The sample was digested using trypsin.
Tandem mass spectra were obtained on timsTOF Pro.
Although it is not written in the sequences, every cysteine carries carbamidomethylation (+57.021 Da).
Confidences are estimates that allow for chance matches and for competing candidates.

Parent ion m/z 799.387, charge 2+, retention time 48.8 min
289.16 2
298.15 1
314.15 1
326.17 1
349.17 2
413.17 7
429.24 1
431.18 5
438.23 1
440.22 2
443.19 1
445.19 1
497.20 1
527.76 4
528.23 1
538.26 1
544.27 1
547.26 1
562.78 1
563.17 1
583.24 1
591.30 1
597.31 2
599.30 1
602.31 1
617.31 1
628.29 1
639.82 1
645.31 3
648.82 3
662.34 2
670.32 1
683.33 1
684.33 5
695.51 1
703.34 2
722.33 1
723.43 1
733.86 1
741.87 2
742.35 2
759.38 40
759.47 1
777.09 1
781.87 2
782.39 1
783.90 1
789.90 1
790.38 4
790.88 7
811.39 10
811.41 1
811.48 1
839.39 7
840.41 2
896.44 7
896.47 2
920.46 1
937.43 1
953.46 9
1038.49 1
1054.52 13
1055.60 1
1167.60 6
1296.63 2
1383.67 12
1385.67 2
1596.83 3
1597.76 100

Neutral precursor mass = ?
1596.759 Da, found by subtracting 1.00728 from the m/z and multiplying the difference by 2.

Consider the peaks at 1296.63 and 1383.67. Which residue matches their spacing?
Between the peaks lies a gap of 87.04, matching serine (S), for which the residue mass is 87.03.

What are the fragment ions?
[(1597.76, "precursor"), (759.38, "y7"), (1054.52, "y10"), (1383.67, "y13"), (811.39, "a8"), (953.46, "y9"), (413.17, "b4-H2O"), (790.88, "precursor-NH3++"), (896.44, "y8"), (839.39, "b8"), (1167.60, "y11"), (684.33, "b7-H2O"), (431.18, "b4"), (790.38, "precursor-H2O++"), (527.76, "y10++"), (645.31, "b6"), (648.82, "y12++"), (742.35, "y7-NH3"), (289.16, "y3"), (741.87, "y14++"), (662.34, "y6"), (1296.63, "y12"), (440.22, "y8-NH3++"), (639.82, "y12-H2O++"), (617.31, "a6"), (429.24, "int. VSEL"), (544.27, "b5"), (683.33, "y13-H2O++")]

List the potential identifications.
DVSELTGHPEMLGGR (99%)

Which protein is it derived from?
Bifunctional purine biosynthesis protein ATIC (LOC110527222, A0A8C7PAE2, Oncorhynchus mykiss), residues 54 to 68 (other genes whose proteins hold it: 5).